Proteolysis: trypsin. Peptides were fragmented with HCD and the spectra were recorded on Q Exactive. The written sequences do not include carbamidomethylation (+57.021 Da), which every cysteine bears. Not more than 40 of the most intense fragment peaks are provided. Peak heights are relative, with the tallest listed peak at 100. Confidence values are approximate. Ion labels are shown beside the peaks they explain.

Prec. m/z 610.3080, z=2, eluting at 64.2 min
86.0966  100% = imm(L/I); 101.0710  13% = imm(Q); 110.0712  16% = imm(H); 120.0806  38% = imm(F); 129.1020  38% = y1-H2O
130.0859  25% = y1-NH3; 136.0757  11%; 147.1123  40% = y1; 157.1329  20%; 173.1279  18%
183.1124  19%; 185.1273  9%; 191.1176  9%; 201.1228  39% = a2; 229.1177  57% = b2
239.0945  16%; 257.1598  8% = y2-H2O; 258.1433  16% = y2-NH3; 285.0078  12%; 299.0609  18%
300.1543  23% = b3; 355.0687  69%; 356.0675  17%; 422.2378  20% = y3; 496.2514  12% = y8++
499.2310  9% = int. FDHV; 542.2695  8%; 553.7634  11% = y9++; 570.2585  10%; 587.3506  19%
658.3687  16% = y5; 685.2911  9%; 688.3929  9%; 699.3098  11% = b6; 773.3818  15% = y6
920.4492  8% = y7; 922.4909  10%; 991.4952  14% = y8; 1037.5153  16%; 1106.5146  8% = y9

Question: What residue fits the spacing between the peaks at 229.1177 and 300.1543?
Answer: For a gap of 71.0366, the match is alanine (A), with residue mass 71.0371.

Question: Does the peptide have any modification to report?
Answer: Negative.

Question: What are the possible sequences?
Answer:
#1 LDAFDHVFQK [very strong]

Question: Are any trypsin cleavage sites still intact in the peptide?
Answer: No, none.

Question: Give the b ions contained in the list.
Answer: b2, b3 and b6.

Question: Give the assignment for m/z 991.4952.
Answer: The m/z 991.4952 peak is y8, meaning the last 8 residues (AFDHVFQK), charge 1+.

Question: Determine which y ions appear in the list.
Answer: y1, y3, y5, y6, y7, y8 and y9.